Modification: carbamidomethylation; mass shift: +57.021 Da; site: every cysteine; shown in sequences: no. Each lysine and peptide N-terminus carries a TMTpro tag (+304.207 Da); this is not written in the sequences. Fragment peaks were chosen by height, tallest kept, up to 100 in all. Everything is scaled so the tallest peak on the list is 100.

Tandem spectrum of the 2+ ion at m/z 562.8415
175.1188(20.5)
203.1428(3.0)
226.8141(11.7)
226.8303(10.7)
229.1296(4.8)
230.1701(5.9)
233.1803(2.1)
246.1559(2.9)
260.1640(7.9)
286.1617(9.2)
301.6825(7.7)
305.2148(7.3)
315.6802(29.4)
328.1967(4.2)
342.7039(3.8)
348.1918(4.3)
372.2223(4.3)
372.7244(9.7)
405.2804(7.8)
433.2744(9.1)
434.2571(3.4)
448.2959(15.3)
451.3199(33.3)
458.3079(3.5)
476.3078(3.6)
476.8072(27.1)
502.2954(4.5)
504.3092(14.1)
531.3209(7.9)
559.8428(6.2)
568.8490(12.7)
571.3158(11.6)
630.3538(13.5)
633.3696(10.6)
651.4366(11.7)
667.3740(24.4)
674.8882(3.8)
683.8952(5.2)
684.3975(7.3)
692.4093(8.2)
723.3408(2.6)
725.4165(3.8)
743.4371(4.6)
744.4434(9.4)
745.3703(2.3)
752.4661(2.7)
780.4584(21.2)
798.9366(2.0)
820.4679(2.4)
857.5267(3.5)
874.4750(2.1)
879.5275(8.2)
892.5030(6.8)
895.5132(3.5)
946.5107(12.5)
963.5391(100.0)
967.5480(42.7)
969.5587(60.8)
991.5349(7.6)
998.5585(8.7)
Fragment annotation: 175.1188: y1; 229.1296: y2-17; 246.1559: y2; 305.2148: cleaved tag; 328.1967: y3-17; 405.2804: a1; 433.2744: b1; 458.3079: y4; 504.3092: b2; 667.3740: b3; 692.4093: y6; 752.4661: a4; 780.4584: b4; 879.5275: b5
Call: QAYLVAR
Match probability: 0.99
Not ruled out: -
Modifications: only the fixed ones | Chemical formula: C45[13C]7H86N12[15N]2O13 | Error: +0.9 ppm | Share of listed intensity explained: 20% | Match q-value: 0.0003 | Observed mass: 1123.668 Da | Order taken from the database: none

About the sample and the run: Protease for the digest: trypsin. Instrument = Orbitrap Fusion Lumos.